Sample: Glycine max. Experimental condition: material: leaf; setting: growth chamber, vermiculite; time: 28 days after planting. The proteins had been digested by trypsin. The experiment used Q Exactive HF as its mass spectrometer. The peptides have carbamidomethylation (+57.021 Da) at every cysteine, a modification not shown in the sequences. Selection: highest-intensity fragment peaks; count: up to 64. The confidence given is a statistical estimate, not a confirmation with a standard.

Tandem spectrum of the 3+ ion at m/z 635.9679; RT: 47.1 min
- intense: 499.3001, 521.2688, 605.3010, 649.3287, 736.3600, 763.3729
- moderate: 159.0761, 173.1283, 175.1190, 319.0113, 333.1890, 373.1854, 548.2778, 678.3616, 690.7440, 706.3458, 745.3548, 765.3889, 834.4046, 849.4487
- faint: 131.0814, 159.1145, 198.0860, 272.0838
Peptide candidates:
* ESSSQHQVSSLSQSTSAR, 90%
PTMs: none
Elemental formula: C74H124N26O33
Calculated monoisotopic mass: 1904.8824 Da
Error: -0.3 ppm
Matched intensity: 32%
Backbone bonds with an ion: 6 of 17
Neutral mass: 1904.882 Da
Stretches of unproven order: E1-S10, S14-T15, S16-A17
Peak labels:
175.1190 → y1
333.1890 → y3
521.2688 → y5
649.3287 → y6
736.3600 → y7
849.4487 → y8